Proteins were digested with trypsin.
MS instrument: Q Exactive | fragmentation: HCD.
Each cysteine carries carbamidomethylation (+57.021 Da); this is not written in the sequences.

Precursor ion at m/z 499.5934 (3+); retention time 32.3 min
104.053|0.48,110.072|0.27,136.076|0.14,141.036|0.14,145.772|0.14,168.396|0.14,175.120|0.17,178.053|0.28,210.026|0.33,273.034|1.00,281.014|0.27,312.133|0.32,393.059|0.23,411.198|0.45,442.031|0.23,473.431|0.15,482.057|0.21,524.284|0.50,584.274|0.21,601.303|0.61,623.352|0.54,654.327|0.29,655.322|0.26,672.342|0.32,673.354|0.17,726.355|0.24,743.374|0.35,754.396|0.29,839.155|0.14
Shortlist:
1) SSHVIVMAATNRPN (99%)
PTMs: none
Chemical formula: C62H105N21O20S
Cleavages seen: 7 of 13
Neutral mass: 1495.758 Da
Annotated peaks:
104.053|0.48 imm(M),110.072|0.27 imm(H),136.076|0.14 ?,141.036|0.14 ?,145.772|0.14 ?,168.396|0.14 ?,175.120|0.17 ?,178.053|0.28 ?,210.026|0.33 ?,273.034|1.00 ?,281.014|0.27 ?,312.133|0.32 b_3,393.059|0.23 ?,411.198|0.45 b_4,442.031|0.23 ?,473.431|0.15 ?,482.057|0.21 ?,524.284|0.50 b_5,584.274|0.21 y_5-NH3,601.303|0.61 y_5,623.352|0.54 b_6,654.327|0.29 y_6-H2O,655.322|0.26 y_6-NH3,672.342|0.32 y_6,673.354|0.17 ?,726.355|0.24 y_7-NH3,743.374|0.35 y_7,754.396|0.29 b_7,839.155|0.14 ?